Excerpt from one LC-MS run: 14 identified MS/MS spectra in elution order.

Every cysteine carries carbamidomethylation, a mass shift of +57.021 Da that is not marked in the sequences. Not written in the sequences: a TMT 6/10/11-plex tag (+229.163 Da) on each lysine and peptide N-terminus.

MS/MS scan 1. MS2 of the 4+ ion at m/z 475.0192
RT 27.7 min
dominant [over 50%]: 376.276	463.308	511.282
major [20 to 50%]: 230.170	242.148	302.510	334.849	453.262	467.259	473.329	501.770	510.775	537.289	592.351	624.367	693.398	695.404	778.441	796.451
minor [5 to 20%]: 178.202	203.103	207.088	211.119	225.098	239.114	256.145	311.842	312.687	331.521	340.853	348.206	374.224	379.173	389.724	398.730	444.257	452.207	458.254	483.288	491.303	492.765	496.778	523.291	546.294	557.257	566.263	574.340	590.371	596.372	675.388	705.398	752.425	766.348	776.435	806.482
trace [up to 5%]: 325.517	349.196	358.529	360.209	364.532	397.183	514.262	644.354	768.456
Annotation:
  463.308 y2
  376.276 y1
  511.282 b3
  592.351 y3
  501.770 b8-18^2
  693.398 y4
  695.404 b5
  796.451 b6
  230.170 intact tag
  537.289 b9-18^2
  510.775 b8^2
  778.441 b6-18
  624.367 b4
  467.259 b7^2
  574.340 y3-18
  389.724 b6-18^2
  256.145 b3^2
  311.842 b7^3
  483.288 a3
  340.853 b8^3
  374.224 b2
  546.294 b9^2
  348.206 b5^2
  312.687 b4^2
  458.254 b7-18^2
  398.730 b6^2
  806.482 y5
  596.372 a4
  225.098 internal SH
  207.088 internal SH-18
  211.119 internal TH-28
  675.388 y4-18
  239.114 internal TH
  768.456 a6
  364.532 b9^3
  644.354 b11-18^2
  397.183 internal ATHS
Call: GSHLATHSALTESK
Probability correct: 99%
PTMs: only the fixed ones; Monoisotopic mass: 1896.0471 Da; Cleavages seen: 12 of 13; Neutral mass: 1896.048 Da

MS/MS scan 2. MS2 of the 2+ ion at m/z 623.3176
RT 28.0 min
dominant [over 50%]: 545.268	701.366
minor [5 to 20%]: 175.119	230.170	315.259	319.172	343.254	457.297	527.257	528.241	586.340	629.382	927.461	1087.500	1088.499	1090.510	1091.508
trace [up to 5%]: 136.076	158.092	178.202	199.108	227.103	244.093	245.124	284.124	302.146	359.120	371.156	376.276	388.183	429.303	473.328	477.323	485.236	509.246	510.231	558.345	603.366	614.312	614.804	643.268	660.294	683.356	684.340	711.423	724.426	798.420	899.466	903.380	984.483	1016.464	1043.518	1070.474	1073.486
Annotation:
  545.268 y5
  701.366 b4
  230.170 intact tag
  319.172 y3
  586.340 b3
  175.119 y1
  343.254 b1
  528.241 y5-17
  527.257 y5-18
  927.461 b6
  457.297 b2
  315.259 a1
  903.380 y8
  558.345 a3
  158.092 y1-17
  302.146 y3-17
  227.103 internal PE
  899.466 a6
  984.483 b7
  284.124 internal PEG
  684.340 b4-17
  660.294 y6
  683.356 b4-18
  199.108 internal PE-28
  614.312 precursor-18^2
  245.124 y2-17
  371.156 internal PEGS
  359.120 internal NED
  798.420 b5
  244.093 internal NE
  614.804 precursor-17^2
  643.268 y6-17
  429.303 a2
Call: LNEDPEGSR
Probability correct: 99%
PTMs: only the fixed ones; Monoisotopic mass: 1244.6200 Da; Cleavages seen: 8 of 8; Neutral mass: 1244.621 Da

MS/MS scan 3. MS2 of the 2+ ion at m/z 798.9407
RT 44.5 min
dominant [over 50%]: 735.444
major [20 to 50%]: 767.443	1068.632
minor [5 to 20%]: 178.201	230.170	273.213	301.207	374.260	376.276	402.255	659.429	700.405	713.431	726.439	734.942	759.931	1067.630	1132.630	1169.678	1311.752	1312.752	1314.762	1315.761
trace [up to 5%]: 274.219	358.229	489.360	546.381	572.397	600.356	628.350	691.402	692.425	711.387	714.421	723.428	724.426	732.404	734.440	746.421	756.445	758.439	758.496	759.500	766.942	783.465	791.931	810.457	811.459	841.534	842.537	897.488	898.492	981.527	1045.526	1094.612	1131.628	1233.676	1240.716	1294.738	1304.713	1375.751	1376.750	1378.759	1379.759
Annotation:
  230.170 intact tag
  402.255 b2
  301.207 b1
  376.276 y1
  273.213 a1
  659.429 y4-64
  374.260 a2
  489.360 y2
  628.350 b4
  600.356 a4
  572.397 y3-64
  711.387 b5-64
  758.496 y5-64
  1131.628 y8-64
  723.428 y4
  898.492 b7-64 13C
  897.488 b7-64
  810.457 b6-64
  766.942 precursor-64^2
Call: ATPEM[Oxidation]VSM[Oxidation]LK
Probability correct: 90%
PTMs: oxidation on M5 and oxidation on M8; Monoisotopic mass: 1595.8668 Da; Cleavages seen: 6 of 9; Neutral mass: 1595.867 Da

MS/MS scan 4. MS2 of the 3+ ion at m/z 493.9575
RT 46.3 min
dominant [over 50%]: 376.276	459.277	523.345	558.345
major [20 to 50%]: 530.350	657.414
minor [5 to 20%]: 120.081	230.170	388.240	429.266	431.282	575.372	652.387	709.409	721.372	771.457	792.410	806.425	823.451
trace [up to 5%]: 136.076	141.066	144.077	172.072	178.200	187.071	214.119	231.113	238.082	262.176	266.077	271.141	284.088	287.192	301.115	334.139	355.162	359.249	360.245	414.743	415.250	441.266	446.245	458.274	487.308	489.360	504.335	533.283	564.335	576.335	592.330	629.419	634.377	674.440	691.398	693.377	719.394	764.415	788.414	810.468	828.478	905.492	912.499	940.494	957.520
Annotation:
  558.345 b4
  459.277 b3
  523.345 y2
  376.276 y1
  530.350 a4
  657.414 b5
  230.170 intact tag
  120.081 imm(F)
  709.409 y4
  431.282 a3
  388.240 b2
  823.451 y5
  652.387 y3
  806.425 y5-17
  771.457 b6
  828.478 b7
  629.419 a5
  214.119 internal VN
  172.072 internal NG
  360.245 a2
  634.377 y3-18
  940.494 b8-17
  905.492 y6-17
  301.115 internal NGE
  262.176 y2^2
  287.192 b1
  957.520 b8
  441.266 b3-18
  144.077 internal NG-28
  187.071 internal GE
  810.468 b7-18
  359.249 y1-17
  271.141 internal VNG
  334.139 internal GEF
  691.398 y4-18
Call: GTAVVNGEFK
Probability correct: 99%
PTMs: only the fixed ones; Monoisotopic mass: 1478.8499 Da; Cleavages seen: 9 of 9; Neutral mass: 1478.851 Da

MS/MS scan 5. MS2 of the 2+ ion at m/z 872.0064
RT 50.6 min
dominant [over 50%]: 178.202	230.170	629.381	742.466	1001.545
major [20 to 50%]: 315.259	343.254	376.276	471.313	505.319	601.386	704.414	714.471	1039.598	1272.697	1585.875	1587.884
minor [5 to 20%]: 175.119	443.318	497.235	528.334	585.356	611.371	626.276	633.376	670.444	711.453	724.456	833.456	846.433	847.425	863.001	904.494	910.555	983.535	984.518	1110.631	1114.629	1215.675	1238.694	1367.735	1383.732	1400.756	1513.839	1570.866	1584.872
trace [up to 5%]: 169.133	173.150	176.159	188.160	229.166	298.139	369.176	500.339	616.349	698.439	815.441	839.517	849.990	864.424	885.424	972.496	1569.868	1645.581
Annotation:
  1001.545 y7
  230.170 intact tag
  629.381 b4
  742.466 b5
  376.276 y1
  343.254 b1
  471.313 b2
  601.386 a4
  1272.697 y10
  315.259 a1
  1039.598 b8
  505.319 y2
  704.414 y4
  714.471 a5
  1114.629 y8
  528.334 b3
  633.376 y3
  1400.756 y11
  910.555 b7
  833.456 y5
  1383.732 y11-17
  611.371 b4-18
  1238.694 b10
  904.494 y6
  1110.631 b9
  863.001 precursor-18^2
  1367.735 b11
  443.318 a2
  724.456 b5-18
  1215.675 y9
  984.518 y7-17
  497.235 internal PAEAQ
  983.535 y7-18
  626.276 internal PAEAQE
  298.139 internal PAE
  500.339 a3
  839.517 b6
  369.176 internal PAEA
  815.441 y5-18
  616.349 y3-17
Call: LQGTLPAEAQEK
Probability correct: 99%
PTMs: only the fixed ones; Monoisotopic mass: 1741.9980 Da; Cleavages seen: 11 of 11; Neutral mass: 1741.998 Da

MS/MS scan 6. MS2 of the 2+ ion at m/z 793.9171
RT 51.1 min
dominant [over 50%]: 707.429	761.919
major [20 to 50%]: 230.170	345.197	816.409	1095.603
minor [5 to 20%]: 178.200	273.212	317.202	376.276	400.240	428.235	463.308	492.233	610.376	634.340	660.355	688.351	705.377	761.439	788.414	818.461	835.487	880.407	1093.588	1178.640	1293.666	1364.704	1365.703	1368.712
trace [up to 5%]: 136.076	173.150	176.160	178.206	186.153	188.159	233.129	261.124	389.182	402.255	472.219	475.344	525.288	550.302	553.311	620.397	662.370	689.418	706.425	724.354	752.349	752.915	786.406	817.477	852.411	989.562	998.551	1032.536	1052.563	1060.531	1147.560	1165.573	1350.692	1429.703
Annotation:
  761.919 precursor-64^2
  707.429 y4
  816.409 b5-64
  345.197 b1
  230.170 intact tag
  1095.603 y7
  463.308 y2
  376.276 y1
  317.202 a1
  688.351 b4-64
  1178.640 y8-64
  428.235 b2-64
  818.461 y5-17
  835.487 y5
  492.233 b2
  880.407 b5
  610.376 y3
  998.551 y6
  389.182 internal PYQ
  1060.531 b7-64
  817.477 y5-18
  1147.560 b8-64
  525.288 b3-64
  752.349 b4
  724.354 a4
  136.076 imm(Y)
  852.411 a5
  689.418 y4-18
Call: DM[Oxidation]PYQPFSK
Probability correct: 99%
PTMs: oxidation on M2; Monoisotopic mass: 1585.8216 Da; Cleavages seen: 8 of 8; Neutral mass: 1585.820 Da

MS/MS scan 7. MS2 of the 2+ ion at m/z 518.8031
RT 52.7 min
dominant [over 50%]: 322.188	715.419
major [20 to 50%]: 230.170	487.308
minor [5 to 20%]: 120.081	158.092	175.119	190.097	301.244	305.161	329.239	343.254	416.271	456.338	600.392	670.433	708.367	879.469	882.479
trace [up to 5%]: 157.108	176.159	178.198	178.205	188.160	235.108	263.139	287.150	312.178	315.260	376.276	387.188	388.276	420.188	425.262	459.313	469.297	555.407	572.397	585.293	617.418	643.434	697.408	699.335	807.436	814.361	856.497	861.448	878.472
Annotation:
  322.188 y2
  715.419 b5
  230.170 intact tag
  487.308 b3
  175.119 y1
  305.161 y2-17
  329.239 b1
  600.392 b4
  301.244 a1
  416.271 b2
  120.081 imm(F)
  158.092 y1-17
  708.367 y6
  459.313 a3
  572.397 a4
  469.297 b3-18
  420.188 y3-17
  157.108 y1-18
  697.408 b5-18
  388.276 a2
  387.188 internal SAID
Call: VSAIDFR
Probability correct: 99%
PTMs: only the fixed ones; Monoisotopic mass: 1035.5916 Da; Cleavages seen: 6 of 6; Neutral mass: 1035.592 Da

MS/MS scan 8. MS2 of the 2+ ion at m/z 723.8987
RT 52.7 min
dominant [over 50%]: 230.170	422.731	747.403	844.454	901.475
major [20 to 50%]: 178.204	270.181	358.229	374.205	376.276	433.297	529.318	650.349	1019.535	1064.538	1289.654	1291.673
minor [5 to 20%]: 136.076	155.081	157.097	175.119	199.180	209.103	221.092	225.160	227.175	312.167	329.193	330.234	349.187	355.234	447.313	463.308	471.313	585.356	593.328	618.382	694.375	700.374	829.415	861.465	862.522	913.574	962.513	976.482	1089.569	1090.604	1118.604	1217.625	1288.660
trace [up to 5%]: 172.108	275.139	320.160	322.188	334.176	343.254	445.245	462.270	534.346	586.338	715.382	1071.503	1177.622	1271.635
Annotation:
  230.170 intact tag
  358.229 b1
  1019.535 b7
  312.167 y3-17
  976.482 y9
  1089.569 y10
  329.193 y3
  471.313 b2
  618.382 b3
  1118.604 b8
  175.119 y1
  330.234 a1
  700.374 y7
  861.465 b5
  962.513 b6
  829.415 y8
  1090.604 a8
  715.382 precursor-17^2
Call: QLFENTGVPGR
Probability correct: 99%
PTMs: only the fixed ones; Monoisotopic mass: 1445.7830 Da; Cleavages seen: 9 of 10; Neutral mass: 1445.783 Da

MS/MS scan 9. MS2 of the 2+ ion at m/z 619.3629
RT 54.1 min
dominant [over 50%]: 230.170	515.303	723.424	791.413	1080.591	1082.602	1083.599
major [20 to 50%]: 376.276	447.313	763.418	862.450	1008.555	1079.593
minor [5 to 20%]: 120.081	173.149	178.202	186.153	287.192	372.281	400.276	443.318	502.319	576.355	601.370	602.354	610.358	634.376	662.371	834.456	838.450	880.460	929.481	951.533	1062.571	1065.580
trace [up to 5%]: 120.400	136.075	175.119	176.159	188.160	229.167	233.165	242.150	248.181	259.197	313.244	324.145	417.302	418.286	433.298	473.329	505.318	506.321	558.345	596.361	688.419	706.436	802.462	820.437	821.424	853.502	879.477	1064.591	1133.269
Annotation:
  515.303 b3
  230.170 intact tag
  723.424 y4
  791.413 b5
  376.276 y1
  447.313 y2
  862.450 b6
  763.418 a5
  287.192 b1
  662.371 b4
  576.355 y3
  838.450 y5
  372.281 a2
  120.081 imm(F)
  400.276 b2
  951.533 y6
  610.358 precursor-18^2
  834.456 a6
  634.376 a4
  259.197 a1
  558.345 y3-18
  820.437 y5-18
  821.424 y5-17
Call: GLDFEAK
Probability correct: 99%
PTMs: only the fixed ones; Monoisotopic mass: 1236.7120 Da; Cleavages seen: 6 of 6; Neutral mass: 1236.711 Da

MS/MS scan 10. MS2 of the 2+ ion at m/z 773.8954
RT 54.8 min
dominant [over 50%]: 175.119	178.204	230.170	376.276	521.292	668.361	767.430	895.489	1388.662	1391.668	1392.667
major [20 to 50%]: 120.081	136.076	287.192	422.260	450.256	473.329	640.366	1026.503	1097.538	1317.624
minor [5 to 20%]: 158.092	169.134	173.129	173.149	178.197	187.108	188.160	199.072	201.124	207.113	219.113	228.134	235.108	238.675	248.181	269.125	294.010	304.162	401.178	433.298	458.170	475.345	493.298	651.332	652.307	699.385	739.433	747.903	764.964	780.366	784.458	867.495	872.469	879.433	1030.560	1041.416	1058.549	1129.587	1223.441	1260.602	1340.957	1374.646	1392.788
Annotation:
  668.361 b4
  230.170 intact tag
  767.430 b5
  895.489 b6
  521.292 b3
  175.119 y1
  136.076 imm(Y)
  1097.538 y9
  450.256 b2
  640.366 a4
  422.260 a2
  1026.503 y8
  120.081 imm(F)
  287.192 b1
  879.433 y7
  1260.602 y10
  401.178 y3-17
  780.366 y6
  739.433 a5
  1058.549 b7
  158.092 y1-17
  867.495 a6
  652.307 y5
  1129.587 b8
  207.113 internal YA-28
  228.134 internal VQ
  219.113 internal AF
  1030.560 a7
  493.298 a3
  304.162 y2
  235.108 internal YA
Call: GYAFVQYANER
Probability correct: 99%
PTMs: only the fixed ones; Monoisotopic mass: 1545.7779 Da; Cleavages seen: 10 of 10; Neutral mass: 1545.776 Da

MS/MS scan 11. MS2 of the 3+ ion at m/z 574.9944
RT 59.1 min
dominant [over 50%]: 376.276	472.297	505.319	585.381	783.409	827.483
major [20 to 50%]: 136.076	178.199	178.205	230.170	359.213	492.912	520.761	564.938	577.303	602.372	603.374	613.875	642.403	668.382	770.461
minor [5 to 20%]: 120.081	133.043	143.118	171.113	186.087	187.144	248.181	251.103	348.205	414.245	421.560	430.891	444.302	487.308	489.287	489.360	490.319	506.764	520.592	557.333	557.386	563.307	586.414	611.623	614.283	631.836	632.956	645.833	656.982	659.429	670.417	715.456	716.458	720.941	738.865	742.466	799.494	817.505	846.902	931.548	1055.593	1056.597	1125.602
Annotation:
  376.276 y1
  585.381 b3
  505.319 y2
  783.409 y4
  827.483 b6
  472.297 b2
  668.382 y3
  230.170 intact tag
  642.403 b4
  136.076 imm(Y)
  770.461 b5
  359.213 b1
  143.118 internal LG-28
  487.308 y2-18
  742.466 a5
  186.087 internal GQ
  444.302 a2
  1055.593 b8
  171.113 internal LG
  557.386 a3
Call: ELLGQGIDYEK
Probability correct: 99%
PTMs: only the fixed ones; Monoisotopic mass: 1721.9605 Da; Cleavages seen: 10 of 10; Neutral mass: 1721.961 Da

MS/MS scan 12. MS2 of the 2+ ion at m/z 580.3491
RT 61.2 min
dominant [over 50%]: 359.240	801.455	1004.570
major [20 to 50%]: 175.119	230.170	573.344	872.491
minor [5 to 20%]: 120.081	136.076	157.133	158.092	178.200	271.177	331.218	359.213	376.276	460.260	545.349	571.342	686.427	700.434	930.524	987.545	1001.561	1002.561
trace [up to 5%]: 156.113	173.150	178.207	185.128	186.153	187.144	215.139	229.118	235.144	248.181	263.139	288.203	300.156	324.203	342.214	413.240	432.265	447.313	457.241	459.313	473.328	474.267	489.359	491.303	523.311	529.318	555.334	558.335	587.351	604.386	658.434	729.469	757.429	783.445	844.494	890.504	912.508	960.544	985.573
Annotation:
  801.455 b5
  359.240 y3
  175.119 y1
  872.491 b6
  573.344 b3
  230.170 intact tag
  460.260 b2
  686.427 b4
  359.213 b1
  331.218 a1
  271.177 y2-17
  157.133 internal AI-28
  158.092 y1-17
  545.349 a3
  700.434 y6
  571.342 precursor-18^2
  474.267 y4
  432.265 a2
  229.118 internal LD
  300.156 internal LDA
  342.214 y3-17
  457.241 y4-17
  288.203 y2
  185.128 internal AI
  587.351 y5
  844.494 a6
  215.139 internal TL
  985.573 b7
  555.334 b3-18
  658.434 a4
  187.144 internal TL-28
  783.445 b5-18
  413.240 internal LLDA
Call: ETLLDAIR
Probability correct: 99%
PTMs: only the fixed ones; Monoisotopic mass: 1158.6811 Da; Cleavages seen: 7 of 7; Neutral mass: 1158.684 Da

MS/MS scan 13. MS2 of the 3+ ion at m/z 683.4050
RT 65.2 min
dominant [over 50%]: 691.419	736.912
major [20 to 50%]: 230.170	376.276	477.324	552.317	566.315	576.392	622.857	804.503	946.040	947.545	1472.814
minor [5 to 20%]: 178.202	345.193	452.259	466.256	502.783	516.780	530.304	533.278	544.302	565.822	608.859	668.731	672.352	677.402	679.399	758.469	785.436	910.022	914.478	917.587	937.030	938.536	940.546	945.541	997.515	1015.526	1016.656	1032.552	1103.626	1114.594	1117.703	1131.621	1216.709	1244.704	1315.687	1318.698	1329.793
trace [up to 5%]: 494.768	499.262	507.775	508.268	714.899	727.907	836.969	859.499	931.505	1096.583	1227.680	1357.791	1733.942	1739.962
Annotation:
  736.912 b11^2
  691.419 y4
  576.392 y3
  804.503 y5
  477.324 y2
  622.857 b9^2
  1472.814 b11
  230.170 intact tag
  566.315 b8^2
  376.276 y1
  917.587 y6
  516.780 b7^2
  1015.526 b7-17
  679.399 b10^2
  533.278 b3
  1131.621 b8
  758.469 y11^2
  672.352 b4-17
  466.256 b6^2
  914.478 b6-17
  785.436 b5-17
  1114.594 b8-17
  1103.626 a8
  1244.704 b9
  677.402 precursor-18^3
  1216.709 a9
  345.193 b4^2
  1117.703 y8
  1032.552 b7
  1016.656 y7
  1329.793 a10
  508.268 b7-17^2
  1227.680 b9-17
  836.969 b13^2
  507.775 b7-18^2
  727.907 b11-18^2
  931.505 b6
  1357.791 b10
  859.499 y13^2
Call: TSDRLETVILDVTK
Probability correct: 99%
PTMs: only the fixed ones; Monoisotopic mass: 2047.1931 Da; Cleavages seen: 11 of 13; Neutral mass: 2047.193 Da

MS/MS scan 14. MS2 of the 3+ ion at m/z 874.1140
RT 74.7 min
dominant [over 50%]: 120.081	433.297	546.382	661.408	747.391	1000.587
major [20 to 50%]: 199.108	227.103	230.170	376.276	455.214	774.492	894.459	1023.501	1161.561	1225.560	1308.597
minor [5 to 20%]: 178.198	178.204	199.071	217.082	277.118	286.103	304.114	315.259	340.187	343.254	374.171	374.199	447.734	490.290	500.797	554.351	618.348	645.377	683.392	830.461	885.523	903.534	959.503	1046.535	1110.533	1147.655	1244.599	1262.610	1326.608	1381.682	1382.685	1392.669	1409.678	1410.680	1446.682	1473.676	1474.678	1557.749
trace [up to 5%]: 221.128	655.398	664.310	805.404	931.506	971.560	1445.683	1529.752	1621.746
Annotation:
  1000.587 y7
  120.081 imm(F)
  433.297 y2
  661.408 y4
  546.382 y3
  747.391 b4
  1023.501 b6
  227.103 internal PE
  894.459 b5
  774.492 y5
  230.170 intact tag
  376.276 y1
  1161.561 b8-64
  1308.597 b9-18
  1225.560 b8
  455.214 internal PEID
  199.108 internal PE-28
  959.503 b6-64
  683.392 b4-64
  903.534 y6
  286.103 internal SDT-18
  618.348 b3
  830.461 b5-64
  1326.608 b9
  1147.655 y8
  1110.533 b7
  1262.610 b9-64
  277.118 internal EF
  490.290 b2
  343.254 b1
  315.259 a1
  199.071 internal ES-18
  1474.678 b10 13C
  1410.680 b10-64 13C
  1409.678 b10-64
  1473.676 b10
  340.187 internal PEI
  1446.682 a10 13C
  1046.535 b7-64
  304.114 internal SDT
  217.082 internal ES
  374.171 internal FPE
  500.797 y7^2
  885.523 y6-18
  554.351 b3-64
  1445.683 a10
Call: IM[Oxidation]QEFESDTFFPEIDLGK
Probability correct: 99%
PTMs: oxidation on M2; Monoisotopic mass: 2619.3184 Da; Cleavages seen: 17 of 17; Neutral mass: 2619.320 Da

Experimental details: Species: Mus musculus. Recorded for this sample: run type: fraction series; material: liver; genotype: Hlcs floxed; time: 24 h fasted; tmt mix: eGFP-injected control and iCre-injected Hlcs liver knockout; fraction: 3. The peptides come from proteins digested with trypsin. Instrument: Orbitrap Fusion Lumos, HCD.